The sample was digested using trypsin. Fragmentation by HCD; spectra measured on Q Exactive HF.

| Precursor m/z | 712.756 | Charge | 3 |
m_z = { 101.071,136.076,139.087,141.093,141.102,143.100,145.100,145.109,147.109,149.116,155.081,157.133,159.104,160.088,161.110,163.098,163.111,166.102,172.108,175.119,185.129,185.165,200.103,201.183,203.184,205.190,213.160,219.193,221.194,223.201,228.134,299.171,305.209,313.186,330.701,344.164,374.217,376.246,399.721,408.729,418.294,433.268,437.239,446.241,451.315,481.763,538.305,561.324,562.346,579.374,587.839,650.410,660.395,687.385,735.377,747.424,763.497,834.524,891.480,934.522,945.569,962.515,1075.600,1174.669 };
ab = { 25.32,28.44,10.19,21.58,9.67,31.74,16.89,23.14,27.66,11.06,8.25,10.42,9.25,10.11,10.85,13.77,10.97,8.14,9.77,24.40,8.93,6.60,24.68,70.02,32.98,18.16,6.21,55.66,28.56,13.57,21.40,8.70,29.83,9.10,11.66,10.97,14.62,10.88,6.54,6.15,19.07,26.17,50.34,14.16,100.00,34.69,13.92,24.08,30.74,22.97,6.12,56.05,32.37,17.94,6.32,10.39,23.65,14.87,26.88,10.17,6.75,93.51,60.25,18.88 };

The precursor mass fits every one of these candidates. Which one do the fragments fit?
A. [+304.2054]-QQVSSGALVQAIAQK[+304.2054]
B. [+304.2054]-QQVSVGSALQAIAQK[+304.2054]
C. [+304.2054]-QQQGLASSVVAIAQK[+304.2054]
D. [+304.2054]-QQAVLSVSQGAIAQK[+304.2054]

A

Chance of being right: 99%
Annotated peaks:
451.32	y1
962.52	b7
1075.60	b8
650.41	y3
660.40	b3
562.35	y2-NH3
305.21	intact tag
891.48	b6
433.27	b1
101.07	immonium Q
561.32	b2
763.50	y4
579.37	y2
1174.67	b9
834.52	y5
747.42	b4
934.52	a7
313.19	int. QAI
299.17	int. VQA
945.57	y6-NH3